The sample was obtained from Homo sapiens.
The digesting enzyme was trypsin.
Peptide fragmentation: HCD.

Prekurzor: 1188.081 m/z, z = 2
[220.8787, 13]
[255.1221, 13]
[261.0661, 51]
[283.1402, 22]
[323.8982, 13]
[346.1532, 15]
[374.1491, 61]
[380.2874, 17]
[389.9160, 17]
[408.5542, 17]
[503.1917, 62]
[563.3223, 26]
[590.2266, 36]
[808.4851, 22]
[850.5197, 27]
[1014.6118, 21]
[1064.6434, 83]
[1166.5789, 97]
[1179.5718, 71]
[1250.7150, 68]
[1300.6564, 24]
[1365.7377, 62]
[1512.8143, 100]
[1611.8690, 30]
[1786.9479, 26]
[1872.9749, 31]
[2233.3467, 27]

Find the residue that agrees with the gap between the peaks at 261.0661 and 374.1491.
It works out to 113.0830, which fits leucine or isoleucine (L/I) (residue mass 113.0841).

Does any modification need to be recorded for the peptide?
Yes (carbamylation on the N-terminus and carbamidomethylation on C2).

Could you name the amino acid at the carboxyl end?
It is lysine (K).

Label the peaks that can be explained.
m/z 850.5197: y7
m/z 1064.6434: y9
m/z 1250.7150: y11
m/z 1365.7377: y12
m/z 1512.8143: y13
m/z 1611.8690: y14
m/z 1872.9749: y17
m/z 261.0661: b2
m/z 374.1491: b3
m/z 503.1917: b4
m/z 590.2266: b5
m/z 346.1532: a3
m/z 1179.5718: precursor-NH3²⁺

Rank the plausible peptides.
(carb)-GC(cam)IESSSVFDADTLLYRGTLK, 0.99

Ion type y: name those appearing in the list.
y7, y9, y11, y12, y13, y14 and y17.

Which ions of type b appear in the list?
b2, b3, b4 and b5.

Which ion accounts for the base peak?
Assignment for m/z 1512.8143: y13, i.e. the last 13 residues (FDADTLLYRGTLK), charge 1+.